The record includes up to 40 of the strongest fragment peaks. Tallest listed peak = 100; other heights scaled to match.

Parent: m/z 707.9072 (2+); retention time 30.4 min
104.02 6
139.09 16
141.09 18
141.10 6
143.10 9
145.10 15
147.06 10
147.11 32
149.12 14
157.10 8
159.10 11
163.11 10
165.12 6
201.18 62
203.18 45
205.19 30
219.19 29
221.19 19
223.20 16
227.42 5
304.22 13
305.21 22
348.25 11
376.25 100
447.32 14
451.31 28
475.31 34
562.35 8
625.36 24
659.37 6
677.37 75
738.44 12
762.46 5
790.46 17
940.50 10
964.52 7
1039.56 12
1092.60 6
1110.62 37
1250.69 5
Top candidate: [+304.2054]-AVSDIC[+71.0371]K[+304.2054] - fairly confident, 90%
Modified residues: an iTRAQ 8-plex tag on the N-terminus, propionamide on C6 and an iTRAQ 8-plex tag on K7; Molecular formula: C47[13C]14H107N15[15N]2O18S; Mass error: -8.0 ppm; Explained intensity: 47%; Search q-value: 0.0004; Neutral mass: 1413.800 Da
Matched peaks:
451.31: y1 +K[+304.2054]
625.36: y2 +C[+71.0371]
738.44: y3 +I
940.50: y5 +SD
1039.56: y6 +V
376.25: b1 +[+304.2054]-A
475.31: b2 +V
562.35: b3 +S
677.37: b4 +D
790.46: b5 +I
659.37: b4-H2O
348.25: a1
447.32: a2
762.46: a5
305.21: intact tag

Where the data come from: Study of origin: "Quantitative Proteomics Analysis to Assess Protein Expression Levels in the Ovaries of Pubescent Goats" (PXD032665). In terms of species, the sample is from Capra hircus. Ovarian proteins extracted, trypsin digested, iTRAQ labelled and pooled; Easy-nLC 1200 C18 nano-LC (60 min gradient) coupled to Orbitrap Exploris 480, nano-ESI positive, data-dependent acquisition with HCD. The sample: strain: Anhui white goat; material: ovary; itraq mix: prepubertal and pubertal ovaries. Peptides were generated by digestion with trypsin.